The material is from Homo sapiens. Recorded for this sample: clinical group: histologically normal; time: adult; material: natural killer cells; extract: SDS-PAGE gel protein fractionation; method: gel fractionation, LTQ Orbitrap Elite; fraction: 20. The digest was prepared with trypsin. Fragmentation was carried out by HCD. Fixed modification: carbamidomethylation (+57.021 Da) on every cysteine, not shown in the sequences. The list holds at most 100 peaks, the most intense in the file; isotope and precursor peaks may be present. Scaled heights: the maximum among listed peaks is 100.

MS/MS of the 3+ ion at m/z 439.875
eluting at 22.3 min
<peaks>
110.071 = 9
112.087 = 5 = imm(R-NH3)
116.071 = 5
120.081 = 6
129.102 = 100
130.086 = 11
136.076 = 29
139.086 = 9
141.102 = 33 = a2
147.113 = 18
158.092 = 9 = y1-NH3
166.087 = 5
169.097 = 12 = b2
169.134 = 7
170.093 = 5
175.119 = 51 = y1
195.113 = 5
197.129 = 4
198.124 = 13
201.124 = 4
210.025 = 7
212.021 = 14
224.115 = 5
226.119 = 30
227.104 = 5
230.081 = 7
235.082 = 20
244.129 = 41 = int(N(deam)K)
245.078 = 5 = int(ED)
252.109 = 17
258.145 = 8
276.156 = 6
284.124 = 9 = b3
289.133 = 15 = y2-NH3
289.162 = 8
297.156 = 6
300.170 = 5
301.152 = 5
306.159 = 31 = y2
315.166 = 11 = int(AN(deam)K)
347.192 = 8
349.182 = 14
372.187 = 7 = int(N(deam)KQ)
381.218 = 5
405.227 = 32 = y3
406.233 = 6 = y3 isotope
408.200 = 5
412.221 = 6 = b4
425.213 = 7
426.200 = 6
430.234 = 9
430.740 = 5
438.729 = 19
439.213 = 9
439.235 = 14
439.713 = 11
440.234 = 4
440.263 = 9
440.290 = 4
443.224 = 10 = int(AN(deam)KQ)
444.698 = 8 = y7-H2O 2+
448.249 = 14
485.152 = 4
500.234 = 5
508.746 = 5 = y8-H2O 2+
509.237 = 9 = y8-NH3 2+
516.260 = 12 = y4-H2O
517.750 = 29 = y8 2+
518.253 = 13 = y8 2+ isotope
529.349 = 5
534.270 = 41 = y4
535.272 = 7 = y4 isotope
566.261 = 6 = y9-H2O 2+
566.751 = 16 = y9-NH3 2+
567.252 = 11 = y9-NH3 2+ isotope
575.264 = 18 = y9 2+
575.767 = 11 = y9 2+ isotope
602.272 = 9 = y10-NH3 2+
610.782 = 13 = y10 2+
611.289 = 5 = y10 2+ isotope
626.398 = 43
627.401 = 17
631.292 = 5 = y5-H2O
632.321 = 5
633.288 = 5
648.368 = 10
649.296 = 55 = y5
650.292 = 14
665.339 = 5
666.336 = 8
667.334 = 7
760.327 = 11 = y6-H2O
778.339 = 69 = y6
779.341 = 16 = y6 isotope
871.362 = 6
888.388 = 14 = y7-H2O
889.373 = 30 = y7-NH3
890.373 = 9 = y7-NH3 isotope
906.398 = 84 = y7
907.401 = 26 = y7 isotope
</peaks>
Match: PAN(deam)KQEDEVMR
Estimated probability: 0.99
Mods: deamidation on N3; Monoisotopic mass: 1316.6031 Da; Explained intensity: 56%; Protein: Actin-related protein 2/3 complex subunit 3 (ARPC3, O15145); Taxon: Homo sapiens; Observed mass: 1316.603 Da; Residues whose order the peaks leave open: none